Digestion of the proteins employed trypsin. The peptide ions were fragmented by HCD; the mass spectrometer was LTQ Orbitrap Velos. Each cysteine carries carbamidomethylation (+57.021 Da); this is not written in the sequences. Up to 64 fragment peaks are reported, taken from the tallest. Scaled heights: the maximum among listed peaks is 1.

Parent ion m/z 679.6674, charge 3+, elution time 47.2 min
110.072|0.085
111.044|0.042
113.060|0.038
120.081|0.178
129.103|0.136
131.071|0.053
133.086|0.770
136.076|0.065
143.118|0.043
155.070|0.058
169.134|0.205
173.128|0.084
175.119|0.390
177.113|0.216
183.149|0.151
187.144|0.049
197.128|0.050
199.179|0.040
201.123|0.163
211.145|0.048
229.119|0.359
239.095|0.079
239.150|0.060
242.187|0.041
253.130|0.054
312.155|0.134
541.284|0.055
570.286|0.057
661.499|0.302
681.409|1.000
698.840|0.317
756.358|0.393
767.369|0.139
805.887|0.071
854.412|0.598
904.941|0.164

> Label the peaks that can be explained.
175.119 y1+; 541.284 y4+; 767.369 y6+; 698.840 y10++; 756.358 y11++; 805.887 y12++; 854.412 y13++; 904.941 y14++; 229.119 b2+; 312.155 b3-H2O+; 201.123 a2+; 169.134 internal PV-CO; 197.128 internal PV; 110.072 H immonium; 120.081 F immonium; 136.076 Y immonium

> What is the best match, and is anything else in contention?
* LDTPVDYFYRPETQHR | very high, 99%

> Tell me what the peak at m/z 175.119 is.
m/z 175.119 is labelled y1+, which refers to the last residue (R), charge 1+.

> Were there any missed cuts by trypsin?
Zero.

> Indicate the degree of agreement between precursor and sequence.
The theoretical value, m/z 679.6657, yields a relative error of +2.5 ppm.